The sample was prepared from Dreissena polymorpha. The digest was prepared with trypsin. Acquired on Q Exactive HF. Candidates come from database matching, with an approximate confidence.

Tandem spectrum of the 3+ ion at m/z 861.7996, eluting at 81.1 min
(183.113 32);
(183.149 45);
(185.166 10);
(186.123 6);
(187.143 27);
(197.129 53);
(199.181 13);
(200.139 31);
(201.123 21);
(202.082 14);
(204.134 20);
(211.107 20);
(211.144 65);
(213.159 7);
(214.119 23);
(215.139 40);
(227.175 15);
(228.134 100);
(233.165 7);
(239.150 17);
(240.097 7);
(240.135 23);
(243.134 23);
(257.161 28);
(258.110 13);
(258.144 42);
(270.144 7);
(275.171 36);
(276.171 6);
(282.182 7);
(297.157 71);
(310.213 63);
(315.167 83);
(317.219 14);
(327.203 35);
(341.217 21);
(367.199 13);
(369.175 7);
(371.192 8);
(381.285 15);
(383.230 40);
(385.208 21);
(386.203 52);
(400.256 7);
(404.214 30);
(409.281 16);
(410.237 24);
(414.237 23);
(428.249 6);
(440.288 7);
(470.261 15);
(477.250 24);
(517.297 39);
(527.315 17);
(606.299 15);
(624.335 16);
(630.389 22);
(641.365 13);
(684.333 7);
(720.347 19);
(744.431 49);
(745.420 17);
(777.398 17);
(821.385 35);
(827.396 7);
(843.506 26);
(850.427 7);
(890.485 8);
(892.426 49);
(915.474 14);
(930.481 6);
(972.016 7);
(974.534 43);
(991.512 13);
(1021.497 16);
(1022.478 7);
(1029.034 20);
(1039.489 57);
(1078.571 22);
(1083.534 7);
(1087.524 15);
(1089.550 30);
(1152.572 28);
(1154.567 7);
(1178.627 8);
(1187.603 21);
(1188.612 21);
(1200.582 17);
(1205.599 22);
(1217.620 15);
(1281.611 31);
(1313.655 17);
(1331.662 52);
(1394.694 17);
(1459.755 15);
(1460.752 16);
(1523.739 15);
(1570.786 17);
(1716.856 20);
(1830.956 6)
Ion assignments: 228.13: b2 | 315.17: b3 | 297.16: b3-H2O | 386.20: y3-H2O | 1331.66: y11 | 744.43: y6 | 974.53: y8 | 258.14: y2-NH3 | 215.14: int LE-CO | 517.30: y4 | 275.17: y2 | 327.20: int LVN | 183.11: int SL-H2O | 200.14: a2 | 1089.55: y9 | 404.21: y3 | 257.16: y2-H2O | 410.24: b4-H2O | 214.12: int VN | 414.24: int NSLV | 243.13: int LE | 1078.57: y18++ | 341.22: int NLL | 201.12: int SL | 211.11: b2-NH3 | 1716.86: y14 | 1029.03: y17++ | 1200.58: y10-NH3 | 527.32: b5 | 1313.66: y11-H2O | 1570.79: y13-NH3 | 624.34: b6-NH3 | 1460.75: y12 iso1 | 470.26: int NLLE | 1459.76: y12 | 1217.62: y10 | 227.18: int LL | 915.47: y15++ | 202.08: int NS | 258.11: int EQ | 641.37: b6 | 199.18: int LL-CO | 185.17: int LV-CO | 371.19: int LEQ | 1178.63: y20++ | 440.29: int LVNL | 240.10: int EQ-H2O | 972.02: y16++ | 400.26: a4 | 213.16: int LV | 850.43: y14-NH3++ | 428.25: b4 | 186.12: int VN-CO
Rank 1: INSLVNLLEQKNQDMVNLLEQK [almost certain]
Calculated mass: 2582.3738 Da | Precursor error: +1.2 ppm | Explained intensity: 57% | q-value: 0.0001 | Source protein: C1q domain-containing protein (DPMN_104995, A0A9D4K0J0)